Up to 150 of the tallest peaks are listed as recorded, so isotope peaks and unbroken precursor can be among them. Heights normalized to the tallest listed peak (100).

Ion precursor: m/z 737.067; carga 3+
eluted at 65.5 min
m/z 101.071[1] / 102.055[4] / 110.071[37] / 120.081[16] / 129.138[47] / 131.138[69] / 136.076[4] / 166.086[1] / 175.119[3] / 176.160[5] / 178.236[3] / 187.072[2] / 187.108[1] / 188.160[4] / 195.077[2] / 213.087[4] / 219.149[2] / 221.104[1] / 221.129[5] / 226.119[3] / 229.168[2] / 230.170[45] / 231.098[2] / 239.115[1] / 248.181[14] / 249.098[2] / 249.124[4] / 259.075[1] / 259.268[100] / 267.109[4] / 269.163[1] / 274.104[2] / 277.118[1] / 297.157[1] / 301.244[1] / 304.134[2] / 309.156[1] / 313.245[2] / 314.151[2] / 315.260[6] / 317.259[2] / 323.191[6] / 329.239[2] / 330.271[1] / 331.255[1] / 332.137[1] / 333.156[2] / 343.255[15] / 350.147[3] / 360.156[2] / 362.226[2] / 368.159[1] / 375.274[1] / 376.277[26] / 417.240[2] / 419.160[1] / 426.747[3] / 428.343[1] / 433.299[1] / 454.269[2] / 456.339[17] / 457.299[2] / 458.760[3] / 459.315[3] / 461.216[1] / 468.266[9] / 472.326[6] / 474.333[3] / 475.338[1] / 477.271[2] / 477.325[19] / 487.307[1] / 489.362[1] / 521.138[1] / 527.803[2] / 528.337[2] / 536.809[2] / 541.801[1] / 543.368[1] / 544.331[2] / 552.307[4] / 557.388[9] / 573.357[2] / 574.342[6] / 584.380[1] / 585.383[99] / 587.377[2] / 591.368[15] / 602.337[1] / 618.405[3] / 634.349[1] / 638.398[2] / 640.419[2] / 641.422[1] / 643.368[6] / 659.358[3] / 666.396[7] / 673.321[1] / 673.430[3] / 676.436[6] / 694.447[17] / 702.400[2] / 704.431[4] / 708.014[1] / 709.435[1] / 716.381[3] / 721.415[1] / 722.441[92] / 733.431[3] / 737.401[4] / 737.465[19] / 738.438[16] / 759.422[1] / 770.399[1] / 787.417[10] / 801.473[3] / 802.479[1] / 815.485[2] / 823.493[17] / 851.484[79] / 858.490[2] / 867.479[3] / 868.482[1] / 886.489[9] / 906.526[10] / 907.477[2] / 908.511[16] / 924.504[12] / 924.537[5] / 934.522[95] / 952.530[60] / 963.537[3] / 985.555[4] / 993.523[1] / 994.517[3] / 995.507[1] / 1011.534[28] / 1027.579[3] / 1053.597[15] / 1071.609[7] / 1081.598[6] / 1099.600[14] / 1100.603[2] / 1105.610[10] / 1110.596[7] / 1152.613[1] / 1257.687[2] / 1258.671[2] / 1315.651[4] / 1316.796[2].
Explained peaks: 376.28 [y1+ +K(tmt)]; 477.33 [y2+ +T]; 591.37 [y3+ +N]; 867.48 [y5+ +EF]; 924.50 [y6+ +G]; 1011.53 [y7+ +S]; 1110.60 [y8+ +V]; 343.26 [b1+ +(tmt)-L]; 456.34 [b2+ +L]; 585.38 [b3+ +E]; 722.44 [b4+ +H]; 851.48 [b5+ +E]; 952.53 [b6+ +T]; 1099.60 [b7+ +F]; 459.32 [y2-H2O+]; 573.36 [y3-H2O+]; 574.34 [y3-NH3+]; 721.42 [y4-NH3+]; 907.48 [y6-NH3+]; 993.52 [y7-H2O+]; 704.43 [b4-H2O+]; 417.24 [b5-H2O++]; 934.52 [b6-H2O+]; 1081.60 [b7-H2O+]; 634.35 [b9-H2O++]; 315.26 [a1+]; 428.34 [a2+]; 557.39 [a3+]; 694.45 [a4+]; 823.49 [a5+]; 924.54 [a6+]; 1071.61 [a7+]; 187.07 [GE internal]; 187.11 [VS internal]; 213.09 [ET-H2O internal]; 221.13 [TF-CO internal]; 231.10 [ET internal]; 239.12 [EH-CO internal]; 249.10 [EH-H2O internal]; 249.12 [TF internal]; 267.11 [EH internal]; 274.10 [SGE internal]; 277.12 [EF internal]; 350.15 [HET-H2O internal]; 368.16 [HET internal]; 102.06 [imm E]; 110.07 [imm H]; 120.08 [imm F]; 230.17 [tag ion]; 129.14 [tag reporter]; 131.14 [tag reporter]; 868.48 [y5+ M+1]; 1100.60 [b7+ M+1]
Peptide: (tmt)-LLEHETFVSGEFNTK(tmt)
Assignment confidence: 98%
PTMs: a TMT 6/10/11-plex tag on the N-terminus and a TMT 6/10/11-plex tag on K15
Cleavages seen: 13 of 14
Protein's organism: Bacillus subtilis
Residues whose order the peaks leave open: E11-F12

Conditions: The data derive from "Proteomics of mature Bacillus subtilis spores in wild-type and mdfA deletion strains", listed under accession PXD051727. Species: Bacillus subtilis PY79. Sample details: strain: PY79; material: mature spores; extract: high pH reversed-phase peptide fraction; fraction: 4. The digestion used trypsin. The spectra were recorded on Orbitrap Fusion.